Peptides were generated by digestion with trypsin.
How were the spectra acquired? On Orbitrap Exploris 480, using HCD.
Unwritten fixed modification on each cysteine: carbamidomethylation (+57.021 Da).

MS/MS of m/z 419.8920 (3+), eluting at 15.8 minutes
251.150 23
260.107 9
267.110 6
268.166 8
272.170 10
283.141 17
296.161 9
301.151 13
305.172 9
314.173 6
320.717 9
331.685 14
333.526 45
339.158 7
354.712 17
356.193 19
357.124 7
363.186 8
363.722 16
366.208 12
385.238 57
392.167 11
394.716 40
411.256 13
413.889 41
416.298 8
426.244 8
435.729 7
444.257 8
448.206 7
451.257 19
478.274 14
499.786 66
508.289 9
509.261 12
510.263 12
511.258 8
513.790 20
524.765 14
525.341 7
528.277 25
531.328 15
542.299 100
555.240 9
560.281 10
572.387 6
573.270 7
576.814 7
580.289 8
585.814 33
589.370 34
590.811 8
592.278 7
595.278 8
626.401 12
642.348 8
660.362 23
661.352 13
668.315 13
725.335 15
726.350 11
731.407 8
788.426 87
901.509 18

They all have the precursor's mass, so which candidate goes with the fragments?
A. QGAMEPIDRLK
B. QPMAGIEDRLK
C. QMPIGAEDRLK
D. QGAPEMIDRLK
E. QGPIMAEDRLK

The answer is C.

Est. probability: 99%
Ions assigned: {"b2": 260.107, "internal-PIG": 268.166, "y9^3+": 333.526, "y6^2+": 366.208, "y7^2+": 394.716, "p-H2O^3+": 413.889, "y3": 416.298, "y8^2+": 451.257, "y9^2+": 499.786, "y4": 531.328, "b6-H2O": 580.289, "y5": 660.362, "y6": 731.407, "y7": 788.426, "y8": 901.509}